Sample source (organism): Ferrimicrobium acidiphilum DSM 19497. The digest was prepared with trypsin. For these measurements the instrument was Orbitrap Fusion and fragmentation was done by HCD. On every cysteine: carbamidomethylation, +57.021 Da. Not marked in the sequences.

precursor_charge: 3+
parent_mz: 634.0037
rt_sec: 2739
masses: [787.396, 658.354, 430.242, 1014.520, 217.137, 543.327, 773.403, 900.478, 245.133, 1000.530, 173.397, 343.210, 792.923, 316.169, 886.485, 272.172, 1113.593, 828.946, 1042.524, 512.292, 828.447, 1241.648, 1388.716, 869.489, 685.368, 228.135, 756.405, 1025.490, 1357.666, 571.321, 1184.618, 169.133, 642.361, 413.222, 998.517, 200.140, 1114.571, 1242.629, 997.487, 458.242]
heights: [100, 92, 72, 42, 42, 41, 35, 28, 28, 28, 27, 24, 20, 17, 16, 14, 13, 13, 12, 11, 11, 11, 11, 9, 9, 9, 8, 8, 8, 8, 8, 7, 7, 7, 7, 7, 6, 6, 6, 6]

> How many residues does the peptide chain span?
18 residues in total.

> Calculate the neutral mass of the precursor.
Computed: 1898.989 Da. Method: (m/z − 1.00728) × 3.

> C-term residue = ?
Arginine (R)

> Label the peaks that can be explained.
272.17	y2 +PR
343.21	y3 +A
430.24	y4 +S
543.33	y5 +I
658.35	y6 +D
787.40	y7 +E
900.48	y8 +L
1014.52	y9 +N
1184.62	y11 +GI
1241.65	y12 +G
1388.72	y13 +F
792.92	y15++ +PV
828.45	y16++ +A
245.13	b2 +MI
316.17	b3 +A
413.22	b4 +P
512.29	b5 +V
773.40	b8 +FGG
886.49	b9 +I
1000.53	b10 +N
997.49	y9-NH3
217.14	a2
200.14	internal IN-CO
228.14	internal IN
458.24	internal PVFGG
571.32	internal PVFGGI
828.95	y16++ iso1

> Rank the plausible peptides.
MIAPVFGGINLEDISAPR
Probability correct: 99%

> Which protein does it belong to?
NAD-dependent malic enzyme (FEAC_08740, A0A0D8FVY8), residues 198 to 215.

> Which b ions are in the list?
b2, b3, b4, b5, b8, b9 and b10.

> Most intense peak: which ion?
Peak at m/z 787.396, assigned y7: the last 7 residues (EDISAPR), charge 1+.

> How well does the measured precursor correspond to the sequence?
The expected m/z is 634.0047, making the error -1.7 ppm.